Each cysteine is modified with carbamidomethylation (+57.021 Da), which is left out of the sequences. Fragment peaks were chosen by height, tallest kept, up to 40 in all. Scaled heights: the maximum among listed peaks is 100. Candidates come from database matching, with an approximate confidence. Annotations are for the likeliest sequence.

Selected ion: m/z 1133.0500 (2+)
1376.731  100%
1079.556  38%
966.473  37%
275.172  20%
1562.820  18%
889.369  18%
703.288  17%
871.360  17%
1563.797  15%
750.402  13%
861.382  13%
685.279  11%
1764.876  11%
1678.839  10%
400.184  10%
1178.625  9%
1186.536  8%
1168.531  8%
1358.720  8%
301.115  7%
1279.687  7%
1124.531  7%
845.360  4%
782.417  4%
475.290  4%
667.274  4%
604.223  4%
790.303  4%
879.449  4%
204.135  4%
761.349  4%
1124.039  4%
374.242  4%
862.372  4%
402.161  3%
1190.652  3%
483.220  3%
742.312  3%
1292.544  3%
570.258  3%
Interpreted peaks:
m/z 204.135: y2
m/z 275.172: y3
m/z 374.242: y4
m/z 475.290: y5
m/z 750.402: y8
m/z 879.449: y9
m/z 966.473: y10
m/z 1079.556: y11
m/z 1178.625: y12
m/z 1279.687: y13
m/z 1376.731: y14
m/z 1562.820: y15
m/z 1764.876: y17
m/z 400.184: b5
m/z 703.288: b8
m/z 889.369: b9
m/z 1186.536: b12
m/z 1358.720: y14-H2O
m/z 483.220: b6-H2O
m/z 570.258: b7-H2O
m/z 685.279: b8-H2O
m/z 871.360: b9-H2O
m/z 1168.531: b12-H2O
m/z 861.382: a9
m/z 1124.039: prec-H2O²⁺
m/z 1124.531: prec-NH3²⁺
m/z 301.115: internal-GAGD
Top candidate: VGAGDTSDWPTVLSESSTTVAGK
Assignment confidence: secure, 99%
Modified residues: none
Formula: C96H153N25O38
Precursor error: +2.0 ppm
Explained intensity: 86%
Organism: Homo sapiens
Order not shown by the fragments: V1-D5, S7-D8, S16-T18, G22-K23

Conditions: The biological source of the sample is Homo sapiens. The peptides come from proteins digested with trypsin. Fragmentation technique: HCD.